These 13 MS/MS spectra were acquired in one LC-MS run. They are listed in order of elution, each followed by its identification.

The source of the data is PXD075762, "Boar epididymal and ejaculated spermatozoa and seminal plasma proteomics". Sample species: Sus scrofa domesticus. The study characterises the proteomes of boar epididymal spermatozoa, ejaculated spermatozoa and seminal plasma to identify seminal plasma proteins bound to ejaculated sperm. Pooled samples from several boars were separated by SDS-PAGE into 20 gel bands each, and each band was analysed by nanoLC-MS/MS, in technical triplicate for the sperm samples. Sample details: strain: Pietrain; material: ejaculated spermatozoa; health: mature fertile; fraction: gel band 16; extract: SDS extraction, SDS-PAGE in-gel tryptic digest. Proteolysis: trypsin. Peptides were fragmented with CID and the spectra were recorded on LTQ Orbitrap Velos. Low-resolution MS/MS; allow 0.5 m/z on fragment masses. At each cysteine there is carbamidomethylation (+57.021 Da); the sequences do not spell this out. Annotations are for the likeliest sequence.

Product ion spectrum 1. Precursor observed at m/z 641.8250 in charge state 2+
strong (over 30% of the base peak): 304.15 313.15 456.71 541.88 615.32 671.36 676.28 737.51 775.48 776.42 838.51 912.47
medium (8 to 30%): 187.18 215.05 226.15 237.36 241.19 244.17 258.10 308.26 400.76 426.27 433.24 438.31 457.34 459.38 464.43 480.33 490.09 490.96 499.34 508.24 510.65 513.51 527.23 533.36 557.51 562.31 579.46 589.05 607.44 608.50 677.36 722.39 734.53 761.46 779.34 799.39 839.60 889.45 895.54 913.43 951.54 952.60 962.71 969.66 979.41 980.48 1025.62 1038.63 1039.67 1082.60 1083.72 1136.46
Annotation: y2+ +ER 304.15, y3+ +E 433.24, y4+ +E 562.31, y5+ +N 676.28, y6+ +V 775.48, y7+ +H 912.47, y7++ 456.71, y8+ +L 1025.62, y8++ 513.51, y9+ +G 1082.60, y9++ 541.88, b3+ +SLG 258.10, b5+ +LH 508.24, b6+ +V 607.44, b9+ +NEE 979.41, a5+ 480.33, a9+ 951.54, y5+ isotope 677.36, y6+ isotope 776.42, y7+ isotope 913.43, y9+ isotope 1083.72
Proposed sequence: SLGLHVNEEER (confidence 99%)
Theoretical neutral mass: 1281.6313 Da

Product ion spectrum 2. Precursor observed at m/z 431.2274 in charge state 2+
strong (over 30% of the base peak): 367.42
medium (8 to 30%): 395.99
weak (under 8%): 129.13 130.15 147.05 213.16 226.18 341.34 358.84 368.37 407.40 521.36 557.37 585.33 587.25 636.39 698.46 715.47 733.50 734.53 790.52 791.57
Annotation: y1+ +K 147.05, y3+ +FL 407.40, y4+ +N 521.36, y5+ +D 636.39, y6+ +P 733.50, y6++ 367.42, y7+ +G 790.52, y7++ 395.99, b2+ +AG 129.13, b3+ +P 226.18, b6-NH3+ 585.33, b7-NH3+ 698.46, y6+ isotope 734.53, y7+ isotope 791.57
Proposed sequence: AGPDNFLK (confidence 99%)
Theoretical neutral mass: 860.4392 Da

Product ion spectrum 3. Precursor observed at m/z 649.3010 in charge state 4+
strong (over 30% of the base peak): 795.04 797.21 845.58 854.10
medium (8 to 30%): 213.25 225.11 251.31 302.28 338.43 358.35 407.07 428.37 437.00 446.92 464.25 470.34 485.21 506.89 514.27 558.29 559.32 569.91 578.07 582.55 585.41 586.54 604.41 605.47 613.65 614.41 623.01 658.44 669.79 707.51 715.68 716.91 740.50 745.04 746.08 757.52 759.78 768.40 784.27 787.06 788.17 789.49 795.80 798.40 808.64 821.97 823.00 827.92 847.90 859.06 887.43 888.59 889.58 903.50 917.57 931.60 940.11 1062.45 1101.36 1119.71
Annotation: y11++ 715.68, y12++ +Y 797.21, y13++ +N 854.10, y19+++ 795.04, b2+ +IV 213.25, b4+ +KE 470.34, b7+ +TEG 757.52
Proposed sequence: IVKETEGMNYWQGWKNHCEGK (confidence 95%)
Theoretical neutral mass: 2593.1842 Da

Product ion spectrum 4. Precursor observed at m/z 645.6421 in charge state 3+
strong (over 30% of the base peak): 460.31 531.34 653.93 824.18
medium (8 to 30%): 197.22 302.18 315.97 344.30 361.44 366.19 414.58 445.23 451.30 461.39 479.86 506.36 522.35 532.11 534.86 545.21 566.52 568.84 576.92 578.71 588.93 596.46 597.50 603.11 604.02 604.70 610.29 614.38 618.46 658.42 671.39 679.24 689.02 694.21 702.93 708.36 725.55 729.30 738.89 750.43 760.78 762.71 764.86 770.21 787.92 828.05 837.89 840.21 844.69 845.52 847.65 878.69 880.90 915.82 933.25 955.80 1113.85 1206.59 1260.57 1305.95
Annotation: y4+ 460.31, y5+ +A 531.34, y6++ +V 315.97, y8+ +DV 844.69, y10++ +ED 545.21, b5++ 302.18, b10+ 1206.59, b10++ 604.02, b12++ +VV 702.93, b14++ +AV 787.92, b16++ +AD 880.90, y3-NH3+ 344.30, y7+ or b13-H2O++ 729.30
Proposed sequence: VRVTM[Oxidation]EDEDDVVAVADR (confidence 99%)
Theoretical neutral mass: 1933.9051 Da

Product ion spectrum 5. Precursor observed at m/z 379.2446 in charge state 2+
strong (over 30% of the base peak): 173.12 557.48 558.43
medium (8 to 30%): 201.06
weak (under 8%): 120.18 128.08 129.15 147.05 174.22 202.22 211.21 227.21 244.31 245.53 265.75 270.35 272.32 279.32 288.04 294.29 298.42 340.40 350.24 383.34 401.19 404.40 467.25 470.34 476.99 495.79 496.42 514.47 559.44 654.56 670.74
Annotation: y2+ +PK 244.31, y4+ +LL 470.34, y5+ +S 557.48, b2+ +SI 201.06, b3+ +S 288.04, b5+ +LL 514.47, b4-H2O+ 383.34, b5-H2O+ 496.42, a2+ 173.12, y5+ isotope 558.43
Proposed sequence: SISLLPK (confidence 99%)
Theoretical neutral mass: 756.4745 Da

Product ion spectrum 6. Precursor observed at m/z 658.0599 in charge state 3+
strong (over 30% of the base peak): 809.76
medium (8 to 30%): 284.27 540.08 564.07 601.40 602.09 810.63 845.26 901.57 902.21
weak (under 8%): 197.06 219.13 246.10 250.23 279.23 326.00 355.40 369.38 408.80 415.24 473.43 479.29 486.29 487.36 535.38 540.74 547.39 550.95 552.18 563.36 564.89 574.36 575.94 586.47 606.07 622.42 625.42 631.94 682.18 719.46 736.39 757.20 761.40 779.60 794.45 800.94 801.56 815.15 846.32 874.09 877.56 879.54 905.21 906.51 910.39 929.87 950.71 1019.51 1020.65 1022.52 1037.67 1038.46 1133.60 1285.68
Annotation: y4+ 486.29, y9++ 547.39, y10++ +G 575.94, y11++ +V 625.42, y12++ +L 682.18, y15+++ +PSA 540.08, y16++ +A 845.26, y16+++ 564.07, y17++ +I 901.57, y17+++ 601.40, b3+ +AVI 284.27, b4+ +A 355.40, b10+ 879.54, y15++ or y7+ 809.76, y4+ isotope 487.36
Proposed sequence: AVIAPSALVGKRPPEPTIR (confidence 99%)
Theoretical neutral mass: 1971.1629 Da

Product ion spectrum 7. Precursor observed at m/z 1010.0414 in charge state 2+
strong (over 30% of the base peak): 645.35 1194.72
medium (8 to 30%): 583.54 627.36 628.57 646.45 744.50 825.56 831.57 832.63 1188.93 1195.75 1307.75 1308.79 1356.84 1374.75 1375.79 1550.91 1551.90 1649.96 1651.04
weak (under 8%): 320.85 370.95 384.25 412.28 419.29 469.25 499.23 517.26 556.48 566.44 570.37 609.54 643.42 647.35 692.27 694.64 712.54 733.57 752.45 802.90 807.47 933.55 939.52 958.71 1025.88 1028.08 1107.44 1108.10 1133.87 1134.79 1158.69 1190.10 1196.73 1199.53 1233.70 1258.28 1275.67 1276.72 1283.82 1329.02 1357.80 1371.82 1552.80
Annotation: y4+ 419.29, y6+ +PE 645.35, y7+ +V 744.50, y8+ +S 831.57, y11+ +SLY 1194.72, y12+ +L 1307.75, y14+ +NE 1550.91, y15+ +V 1649.96, b6+ 583.54, b7+ +E 712.54, b8+ +L 825.56, b11+ +SLY 1188.93, b12+ +S 1275.67, b13+ +V 1374.75, y6-H2O+ 627.36, b6-NH3+ 566.44, b7-H2O+ 694.64, b8-H2O+ 807.47, b13-H2O+ 1356.84, y6+ isotope 646.45, b11+ isotope 1190.10, y11+ isotope 1195.75, y12+ isotope 1308.79, b13+ isotope 1375.79, y14+ isotope 1551.90, y15+ isotope 1651.04
Proposed sequence: AAVKVNELSLYSVPEGQSK (confidence 99%)
Theoretical neutral mass: 2018.0684 Da

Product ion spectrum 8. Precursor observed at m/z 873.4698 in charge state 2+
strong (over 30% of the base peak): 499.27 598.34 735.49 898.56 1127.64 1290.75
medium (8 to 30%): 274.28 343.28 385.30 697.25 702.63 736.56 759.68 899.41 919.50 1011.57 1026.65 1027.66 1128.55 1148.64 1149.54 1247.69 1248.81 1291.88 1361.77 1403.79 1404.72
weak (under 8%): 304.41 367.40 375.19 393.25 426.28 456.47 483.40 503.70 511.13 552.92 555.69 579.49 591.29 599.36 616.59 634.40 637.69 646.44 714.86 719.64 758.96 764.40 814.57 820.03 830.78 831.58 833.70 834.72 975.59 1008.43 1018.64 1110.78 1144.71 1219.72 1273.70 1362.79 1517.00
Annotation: y3+ +PLR 385.30, y4+ +N 499.27, y5+ +V 598.34, y6+ +H 735.49, y7+ +Y 898.56, y8+ +Q 1026.65, y9+ +T 1127.64, y10+ +Y 1290.75, y11+ +L 1403.79, y11++ 702.63, y12+ +I 1517.00, y12++ 758.96, b3+ +TQI 343.28, b4+ +L 456.47, b8+ 1011.57, b9+ +H 1148.64, b10+ +V 1247.69, b11+ +N 1361.77, y3-H2O+ 367.40, y10-NH3+ 1273.70, b7-NH3+ 831.58, a10+ 1219.72, y5+ isotope 599.36, y6+ isotope 736.56, y7+ isotope 899.41, y9+ isotope 1128.55, b9+ isotope 1149.54, y10+ isotope 1291.88, b11+ isotope 1362.79
Proposed sequence: TQILYTQYHVNPLR (confidence 99%)
Theoretical neutral mass: 1744.9261 Da

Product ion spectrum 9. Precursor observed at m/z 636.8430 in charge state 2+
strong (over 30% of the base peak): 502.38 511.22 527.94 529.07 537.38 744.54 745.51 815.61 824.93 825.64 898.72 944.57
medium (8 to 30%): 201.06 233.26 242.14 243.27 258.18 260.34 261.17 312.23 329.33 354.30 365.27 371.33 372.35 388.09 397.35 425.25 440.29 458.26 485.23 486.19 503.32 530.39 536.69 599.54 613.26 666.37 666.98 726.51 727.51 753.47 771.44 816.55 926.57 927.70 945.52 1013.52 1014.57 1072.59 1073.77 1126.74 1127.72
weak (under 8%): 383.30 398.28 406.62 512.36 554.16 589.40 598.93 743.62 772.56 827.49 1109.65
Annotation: y2+ +LK 260.34, y4+ +NQ 502.38, y6+ +LE 744.54, y7+ +A 815.61, y8+ +E 944.57, y9+ +Q 1072.59, b2+ +SL 201.06, b3+ +Q 329.33, b4+ +E 458.26, b7+ +ALE 771.44, b9+ +NQ 1013.52, b10+ +L 1126.74, y2-NH3+ 243.27, y3-NH3+ 371.33, y6-H2O+ 726.51, y6-NH3+ 727.51, y8-H2O+ 926.57, b3-NH3+ 312.23, b4-H2O+ 440.29, b7-H2O+ 753.47, b10-NH3+ 1109.65, a7+ 743.62, y4+ isotope 503.32, y6+ isotope 745.51, b7+ isotope 772.56, y7+ isotope 816.55, y8+ isotope 945.52, b9+ isotope 1014.57
Proposed sequence: SLQEALENQLK (confidence 99%)
Theoretical neutral mass: 1271.6721 Da

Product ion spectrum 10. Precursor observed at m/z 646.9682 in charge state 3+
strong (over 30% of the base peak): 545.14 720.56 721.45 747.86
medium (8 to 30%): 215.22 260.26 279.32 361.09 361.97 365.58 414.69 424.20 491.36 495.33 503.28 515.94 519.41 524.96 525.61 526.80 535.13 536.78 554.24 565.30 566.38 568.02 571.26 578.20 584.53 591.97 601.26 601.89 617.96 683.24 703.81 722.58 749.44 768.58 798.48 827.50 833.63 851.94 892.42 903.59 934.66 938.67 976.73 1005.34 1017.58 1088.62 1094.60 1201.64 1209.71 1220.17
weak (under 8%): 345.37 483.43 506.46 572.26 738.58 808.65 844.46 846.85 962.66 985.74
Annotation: y4+ 495.33, y6+ +PQ 720.56, y6++ 361.09, y7+ +L 833.63, y8+ +T 934.66, y12++ 703.81, b8+ 892.42, b9++ +I 503.28, b10-H2O+ 1088.62, b10-H2O++ 545.14, b11-H2O+ 1201.64, a5+ 506.46, y6+ isotope 721.45
Proposed sequence: STDTEEDNITLPQFSNK (confidence 90%)
Theoretical neutral mass: 1937.8854 Da

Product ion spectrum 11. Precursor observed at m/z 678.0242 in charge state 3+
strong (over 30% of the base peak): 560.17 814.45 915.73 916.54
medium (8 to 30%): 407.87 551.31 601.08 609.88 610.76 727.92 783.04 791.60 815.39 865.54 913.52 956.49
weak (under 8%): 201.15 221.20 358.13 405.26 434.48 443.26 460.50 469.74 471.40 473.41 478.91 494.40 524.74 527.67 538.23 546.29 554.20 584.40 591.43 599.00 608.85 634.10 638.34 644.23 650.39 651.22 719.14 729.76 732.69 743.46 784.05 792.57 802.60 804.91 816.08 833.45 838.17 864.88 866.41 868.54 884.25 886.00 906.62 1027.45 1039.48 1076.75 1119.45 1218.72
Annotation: y4+ 471.40, y8+ 913.52, y9+ +Y 1076.75, b3++ +DRE 201.15, b8++ 443.26, b9+ +A 956.49, b9++ 478.91, b10++ +Y 560.17, b15++ 838.17, b8-NH3+ 868.54, b10-H2O++ 551.31, b7++ or y7++ 407.87, b11-H2O++ or y11-H2O++ 601.08, y11++ or b11++ 609.88, y7+ or b7+ 814.45
Proposed sequence: DREQTLAAAYVPVM[Oxidation]LNPK (confidence 99%)
Theoretical neutral mass: 2031.0459 Da

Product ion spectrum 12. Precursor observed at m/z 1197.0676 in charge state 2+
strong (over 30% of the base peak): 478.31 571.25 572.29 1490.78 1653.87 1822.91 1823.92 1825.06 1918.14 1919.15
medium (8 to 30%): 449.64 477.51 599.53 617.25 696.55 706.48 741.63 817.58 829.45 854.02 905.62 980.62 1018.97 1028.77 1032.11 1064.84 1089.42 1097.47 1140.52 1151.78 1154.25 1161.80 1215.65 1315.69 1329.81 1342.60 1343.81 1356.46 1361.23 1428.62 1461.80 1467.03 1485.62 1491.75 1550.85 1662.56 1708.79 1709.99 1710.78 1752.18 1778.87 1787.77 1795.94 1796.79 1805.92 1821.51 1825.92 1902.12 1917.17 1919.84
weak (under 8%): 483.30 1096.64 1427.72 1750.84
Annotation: y6+ 571.25, y8+ +GI 741.63, y13+ 1427.72, y18+ 1917.17, b4+ 477.51, b12+ 1342.60, b16+ 1822.91, b17+ +P 1919.84, b16-NH3+ 1805.92, b17-H2O+ 1902.12, a13+ 1461.80
Proposed sequence: DSHHPASSFNVYFYGIPQGAKA (confidence 90%)
Theoretical neutral mass: 2392.1236 Da

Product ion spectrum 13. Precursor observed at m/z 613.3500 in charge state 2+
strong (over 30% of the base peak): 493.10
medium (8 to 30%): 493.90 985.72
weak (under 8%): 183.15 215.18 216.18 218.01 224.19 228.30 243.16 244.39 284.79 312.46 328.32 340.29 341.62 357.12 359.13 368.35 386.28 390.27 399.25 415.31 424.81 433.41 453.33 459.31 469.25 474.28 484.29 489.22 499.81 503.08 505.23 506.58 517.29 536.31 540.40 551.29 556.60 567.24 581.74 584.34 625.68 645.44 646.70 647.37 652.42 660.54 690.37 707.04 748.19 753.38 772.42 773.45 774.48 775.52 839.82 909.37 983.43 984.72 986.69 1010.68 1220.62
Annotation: y6+ 645.44, y7+ +Q 773.45, b2+ +LE 243.16, b4+ +PL 453.33, b6+ +QA 652.42, a2+ 215.18
Proposed sequence: LEPLQAWAVAK (confidence 90%)
Theoretical neutral mass: 1224.6867 Da